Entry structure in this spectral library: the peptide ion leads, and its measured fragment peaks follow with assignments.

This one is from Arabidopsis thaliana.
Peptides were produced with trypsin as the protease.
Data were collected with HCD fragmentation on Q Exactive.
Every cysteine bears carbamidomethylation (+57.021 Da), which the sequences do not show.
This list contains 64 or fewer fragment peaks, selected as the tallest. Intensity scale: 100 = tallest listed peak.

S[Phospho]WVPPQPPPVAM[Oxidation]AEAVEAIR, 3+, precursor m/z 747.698
175.119 7 y1+
195.113 2 int PP
202.054 2
219.080 5 int AM[Oxidation]
226.118 4 int PQ
226.239 12
226.255 20
228.114 3
256.108 10 b2-H3PO4+
305.161 3
323.171 32 int PPQ
324.096 8
326.090 7 a2+
327.182 22
354.085 17 b2+
355.177 7 b3-H3PO4+
359.241 3 y3+
391.234 4 int PPPV
425.158 13 a3+
453.153 39 b3+
466.239 7
471.256 2 y4-NH3+
488.282 8 y4+
501.757 4
538.772 2 y10++
568.260 4
575.651 3
575.983 5
587.349 9 y5+
610.808 2
636.838 3 y12++
653.364 4 y13-CH4SO++
658.389 17 y6+
677.339 3 b6-H3PO4+
685.355 13 y13++
699.307 3
701.886 7 y14-CH4SO++
713.398 8
717.857 3
730.774 2
733.887 48 y14++
767.392 2
775.317 4 b6+
784.437 8
787.429 11 y7+
846.445 2 y16++
858.469 13 y8+
860.461 3
862.968 19 y17-CH4SO++
894.969 100 y17++
895.082 3
931.472 6
977.029 2
1005.502 2 y9+
1012.540 5 y10-CH4SO+
1017.030 3
1076.543 3 y10+
1131.552 3
1202.595 2
1273.665 3
1369.711 3 y13+
1402.774 4 y14-CH4SO+
1403.775 4 y14-CH4SO+ iso1
1466.766 4 y14+
Assignment confidence: 99%